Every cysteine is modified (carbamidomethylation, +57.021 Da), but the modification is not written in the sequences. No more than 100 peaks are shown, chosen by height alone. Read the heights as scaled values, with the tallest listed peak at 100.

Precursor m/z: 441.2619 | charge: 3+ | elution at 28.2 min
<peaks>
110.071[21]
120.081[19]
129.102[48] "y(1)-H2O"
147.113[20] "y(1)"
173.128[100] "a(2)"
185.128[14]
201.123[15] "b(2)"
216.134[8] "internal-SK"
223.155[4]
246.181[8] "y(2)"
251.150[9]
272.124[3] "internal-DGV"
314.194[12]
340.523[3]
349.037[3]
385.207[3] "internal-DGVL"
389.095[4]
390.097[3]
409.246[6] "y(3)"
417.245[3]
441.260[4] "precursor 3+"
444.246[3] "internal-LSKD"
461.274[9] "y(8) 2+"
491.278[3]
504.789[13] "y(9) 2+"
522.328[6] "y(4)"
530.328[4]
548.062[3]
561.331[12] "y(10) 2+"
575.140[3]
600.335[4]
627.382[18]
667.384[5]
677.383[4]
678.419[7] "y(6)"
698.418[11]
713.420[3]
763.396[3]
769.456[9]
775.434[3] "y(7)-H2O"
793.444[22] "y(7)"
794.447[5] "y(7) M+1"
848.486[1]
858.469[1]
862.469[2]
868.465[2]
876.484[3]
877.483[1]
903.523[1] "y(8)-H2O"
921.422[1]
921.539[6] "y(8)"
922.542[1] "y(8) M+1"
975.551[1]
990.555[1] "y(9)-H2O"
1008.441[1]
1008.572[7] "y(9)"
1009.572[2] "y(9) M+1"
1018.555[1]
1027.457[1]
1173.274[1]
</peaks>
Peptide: SILSKDGVLYVK (near certain, 99%)
Modified residues: none
Chemical formula: C61H104N14O18
Explained intensity: 64%
Cleavages seen: 9 of 11
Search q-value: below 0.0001
From protein: Anaphase-promoting complex subunit 1 (ANAPC1, Q9H1A4)
Protein's organism: Homo sapiens
Precursor neutral mass: 1320.764 Da
Stretches of unproven order: S1-I2, G7-V8

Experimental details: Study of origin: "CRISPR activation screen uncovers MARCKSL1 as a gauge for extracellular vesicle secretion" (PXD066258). The analysed material came from Homo sapiens. Enzyme: trypsin. The peptide ions were fragmented by HCD.